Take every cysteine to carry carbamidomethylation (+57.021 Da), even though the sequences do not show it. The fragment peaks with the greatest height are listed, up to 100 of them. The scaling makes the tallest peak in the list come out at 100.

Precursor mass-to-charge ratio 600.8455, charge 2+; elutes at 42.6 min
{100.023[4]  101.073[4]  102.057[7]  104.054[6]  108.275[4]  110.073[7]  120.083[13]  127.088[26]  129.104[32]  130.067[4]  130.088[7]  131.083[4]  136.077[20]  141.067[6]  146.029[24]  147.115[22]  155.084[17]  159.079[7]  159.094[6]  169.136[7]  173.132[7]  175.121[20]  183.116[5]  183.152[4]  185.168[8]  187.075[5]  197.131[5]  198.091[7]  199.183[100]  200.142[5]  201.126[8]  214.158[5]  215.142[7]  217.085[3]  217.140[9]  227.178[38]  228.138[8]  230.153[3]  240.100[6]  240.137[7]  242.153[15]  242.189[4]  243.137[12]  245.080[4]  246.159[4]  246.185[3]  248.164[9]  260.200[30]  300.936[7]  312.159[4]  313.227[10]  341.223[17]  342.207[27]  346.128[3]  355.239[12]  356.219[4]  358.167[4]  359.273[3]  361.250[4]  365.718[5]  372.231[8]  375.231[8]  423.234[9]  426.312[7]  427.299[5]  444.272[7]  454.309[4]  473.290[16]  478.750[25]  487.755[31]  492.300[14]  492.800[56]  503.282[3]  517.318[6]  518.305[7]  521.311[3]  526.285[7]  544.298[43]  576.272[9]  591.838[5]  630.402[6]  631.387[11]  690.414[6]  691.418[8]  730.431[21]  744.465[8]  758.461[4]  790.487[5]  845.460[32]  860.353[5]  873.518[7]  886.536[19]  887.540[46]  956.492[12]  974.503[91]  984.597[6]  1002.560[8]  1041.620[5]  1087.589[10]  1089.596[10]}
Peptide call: IIEDEKNLAR (confidence 0.90)
Molecular formula: C51H89N15O18; Error: +21.2 ppm; Share of listed intensity explained: 38%; Peptide ends: one end was not made by the enzyme; Residues the ladder does not order: E5-K6, N7-L8
Fragment assignments: y(1) = 175.121; y(2) = 246.159; y(4) = 473.290; y(6) = 730.431; y(6)++ = 365.718; y(7) = 845.460; y(7)++ = 423.234; y(8) = 974.503; y(8)++ = 487.755; y(9) = 1087.589; y(9)++ = 544.298; b(2) = 227.178; b(3) = 356.219; y(8)-H2O = 956.492; y(8)-H2O++ = 478.750; a(2) = 199.183; parent-H2O++ = 591.838; int. IED = 358.167; E immonium = 102.057

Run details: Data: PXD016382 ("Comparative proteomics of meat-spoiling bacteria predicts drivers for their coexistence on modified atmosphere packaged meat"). Cells lysed in 8 M urea by bead beating, reduced (DTT), alkylated (chloroacetamide), trypsin digested, desalted; nanoLC C18 50 min gradient on Q Exactive HF-X, DDA, HCD, positive mode, label-free quantification. Experimental condition: material: bacterial cells; medium: meat simulation medium; time: exponential growth phase. The digesting enzyme was trypsin. Instrument: Q Exactive HF-X; fragmentation: HCD.